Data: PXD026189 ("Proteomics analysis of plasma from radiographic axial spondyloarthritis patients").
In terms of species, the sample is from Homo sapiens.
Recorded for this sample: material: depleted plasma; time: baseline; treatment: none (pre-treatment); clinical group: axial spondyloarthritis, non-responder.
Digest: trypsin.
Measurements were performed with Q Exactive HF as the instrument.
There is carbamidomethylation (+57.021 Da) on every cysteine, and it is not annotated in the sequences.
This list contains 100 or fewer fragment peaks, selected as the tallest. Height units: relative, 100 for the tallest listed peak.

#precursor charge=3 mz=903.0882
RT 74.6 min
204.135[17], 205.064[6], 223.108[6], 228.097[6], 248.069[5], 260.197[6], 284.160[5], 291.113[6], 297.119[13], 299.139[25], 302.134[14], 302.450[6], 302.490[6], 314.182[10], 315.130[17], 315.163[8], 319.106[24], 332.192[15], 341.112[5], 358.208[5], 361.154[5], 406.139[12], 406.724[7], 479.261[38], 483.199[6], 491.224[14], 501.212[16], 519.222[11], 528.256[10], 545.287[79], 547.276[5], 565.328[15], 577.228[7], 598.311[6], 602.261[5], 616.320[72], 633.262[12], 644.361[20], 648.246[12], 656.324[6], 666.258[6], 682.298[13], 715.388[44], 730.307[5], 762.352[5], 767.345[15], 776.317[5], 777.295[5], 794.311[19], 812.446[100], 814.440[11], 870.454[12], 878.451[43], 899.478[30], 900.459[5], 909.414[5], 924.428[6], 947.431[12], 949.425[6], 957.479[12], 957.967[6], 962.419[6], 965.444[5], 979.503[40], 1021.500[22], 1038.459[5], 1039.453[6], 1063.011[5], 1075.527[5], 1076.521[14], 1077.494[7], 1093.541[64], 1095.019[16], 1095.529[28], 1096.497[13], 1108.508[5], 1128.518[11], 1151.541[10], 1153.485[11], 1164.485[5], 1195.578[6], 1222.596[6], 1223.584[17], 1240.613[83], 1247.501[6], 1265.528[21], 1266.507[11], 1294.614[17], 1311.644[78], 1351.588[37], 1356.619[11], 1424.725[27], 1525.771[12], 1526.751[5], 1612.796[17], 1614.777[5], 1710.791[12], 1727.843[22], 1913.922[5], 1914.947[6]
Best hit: TGCSLM[+15.9949]GASVDSTLAFNTYVHFQGK, 0.99
PTMs: oxidation on M6; Chemical formula: C117H179N31O39S2; Calculated mass: 2706.2418 Da; Precursor error: +0.4 ppm; Share of listed intensity explained: 59%; Cleavages seen: 19 of 24; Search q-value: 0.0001; Protein match: Angiotensinogen (AGT, P01019); Species: Homo sapiens; Measured neutral mass: 2706.243 Da
Peak annotations:
204.135  y2
332.192  y3
479.261  y4
616.320  y5
715.388  y6
878.451  y7
979.503  y8
1093.541  y9
547.276  y9^2+
1240.613  y10
1311.644  y11
656.324  y11^2+
1424.725  y12
1525.771  y13
1612.796  y14
1727.843  y15
1913.922  y17
957.479  y17^2+
1021.500  y19^2+
1095.019  y20^2+
319.106  b3
406.139  b4
519.222  b5
666.258  b6
794.311  b8
314.182  y3-H2O
315.163  y3-NH3
1075.527  y9-H2O
1076.521  y9-NH3
1222.596  y10-H2O
1223.584  y10-NH3
1294.614  y11-NH3
1710.791  y15-NH3
501.212  b5-H2O
602.261  b6-CH4SO
648.246  b6-H2O
776.317  b8-H2O
962.419  b10-H2O
1265.528  b13-H2O
291.113  a3
491.224  a5
205.064  internal M[+15.9949]G
248.069  internal CS
302.134  internal SVD
361.154  internal CSL
1095.529  y20^2+ isotope